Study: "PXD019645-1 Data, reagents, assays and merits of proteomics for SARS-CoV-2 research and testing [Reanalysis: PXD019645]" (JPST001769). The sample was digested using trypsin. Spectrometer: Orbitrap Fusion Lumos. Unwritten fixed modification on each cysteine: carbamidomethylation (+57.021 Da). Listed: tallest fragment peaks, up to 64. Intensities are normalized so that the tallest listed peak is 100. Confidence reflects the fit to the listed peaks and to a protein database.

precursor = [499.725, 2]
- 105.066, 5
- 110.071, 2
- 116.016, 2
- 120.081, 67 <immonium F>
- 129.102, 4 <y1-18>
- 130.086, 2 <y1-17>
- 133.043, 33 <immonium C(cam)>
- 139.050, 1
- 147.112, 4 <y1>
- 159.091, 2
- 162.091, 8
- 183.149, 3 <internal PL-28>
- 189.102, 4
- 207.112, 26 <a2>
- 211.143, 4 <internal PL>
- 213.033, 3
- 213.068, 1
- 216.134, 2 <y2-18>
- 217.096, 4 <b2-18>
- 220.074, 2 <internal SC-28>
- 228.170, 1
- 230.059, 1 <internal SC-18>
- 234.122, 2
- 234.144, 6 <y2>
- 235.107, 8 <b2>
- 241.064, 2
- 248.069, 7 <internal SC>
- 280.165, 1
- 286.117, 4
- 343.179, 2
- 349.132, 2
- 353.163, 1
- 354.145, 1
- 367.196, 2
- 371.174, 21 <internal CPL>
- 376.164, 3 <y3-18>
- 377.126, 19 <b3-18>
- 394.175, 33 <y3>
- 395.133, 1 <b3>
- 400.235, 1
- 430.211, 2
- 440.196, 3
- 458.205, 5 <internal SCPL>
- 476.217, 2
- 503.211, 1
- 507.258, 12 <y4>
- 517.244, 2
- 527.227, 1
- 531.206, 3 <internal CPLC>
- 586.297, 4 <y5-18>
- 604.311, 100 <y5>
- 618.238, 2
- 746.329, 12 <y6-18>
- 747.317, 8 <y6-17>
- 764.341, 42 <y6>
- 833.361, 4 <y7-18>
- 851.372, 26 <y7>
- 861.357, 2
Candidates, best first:
1. FSCPLCSK, confident
PTMs: only the fixed ones | Monoisotopic mass: 997.4361 Da | Cleavages seen: 7 of 7 | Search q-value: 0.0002 | Observed mass: 997.435 Da | Order not fixed by the main ion series: none